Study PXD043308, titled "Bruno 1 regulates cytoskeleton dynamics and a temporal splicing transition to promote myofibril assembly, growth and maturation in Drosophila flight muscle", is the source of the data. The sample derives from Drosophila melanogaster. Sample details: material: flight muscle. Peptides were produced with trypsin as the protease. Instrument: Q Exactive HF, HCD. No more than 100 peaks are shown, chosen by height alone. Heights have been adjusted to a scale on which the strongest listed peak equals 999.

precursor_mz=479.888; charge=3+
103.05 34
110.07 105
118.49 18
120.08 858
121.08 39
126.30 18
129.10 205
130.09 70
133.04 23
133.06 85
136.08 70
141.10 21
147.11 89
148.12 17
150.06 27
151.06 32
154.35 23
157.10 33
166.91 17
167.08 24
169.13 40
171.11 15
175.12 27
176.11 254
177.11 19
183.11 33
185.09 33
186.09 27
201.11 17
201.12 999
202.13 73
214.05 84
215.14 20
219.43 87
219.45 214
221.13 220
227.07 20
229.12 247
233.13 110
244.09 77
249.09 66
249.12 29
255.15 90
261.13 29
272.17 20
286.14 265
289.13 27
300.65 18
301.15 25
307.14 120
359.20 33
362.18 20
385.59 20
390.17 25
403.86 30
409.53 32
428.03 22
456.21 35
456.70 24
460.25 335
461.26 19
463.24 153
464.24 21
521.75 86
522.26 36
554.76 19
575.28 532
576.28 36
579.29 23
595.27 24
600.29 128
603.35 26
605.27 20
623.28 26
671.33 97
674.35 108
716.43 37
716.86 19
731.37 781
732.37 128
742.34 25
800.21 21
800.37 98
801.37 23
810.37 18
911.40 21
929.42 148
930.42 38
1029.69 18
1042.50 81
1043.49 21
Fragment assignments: 110.07 = imm H, 120.08 = imm F, 121.08 = imm F+i, 129.10 = y1-H2O, 130.09 = y1-NH3, 133.04 = imm C(cam), 147.11 = y1, 148.12 = y1+i, 221.13 = a2, 249.12 = b2, 289.13 = y2-H2O, 300.65 = y5^2, 307.14 = y2, 362.18 = int(TM(ox)L), 390.17 = int(M(ox)LE), 456.21 = y8-H2O^2, 456.70 = y8-H2O^2+i, 463.24 = y4, 464.24 = y4+i, 521.75 = y9^2, 522.26 = y9^2+i, 595.27 = y10^2, 600.29 = y5, 671.33 = y6, 800.37 = y7, 801.37 = y7+i, 911.40 = y8-H2O, 929.42 = y8, 930.42 = y8+i, 1042.50 = y9
Call: FTM(ox)LEEAHGVC(cam)K
Certainty: 0.99
Modifications: oxidation on M3 and carbamidomethylation on C11
Molecular formula: C61H96N16O20S2
Calculated mass: 1436.6428 Da
Matched intensity: 34%
Protein: Stretchin-Mlck, isoform R (Strn-Mlck, A1ZA73)
Residues: 600-611
Probably co-isolated: DLGVDTSPR, 2+, precursor 480.24. Ions: 175.12 = y1, 229.12 = b2, 272.17 = y2, 286.14 = b3, 359.20 = y3, 460.25 = y4, 575.28 = y5, 674.35 = y6, 731.37 = y7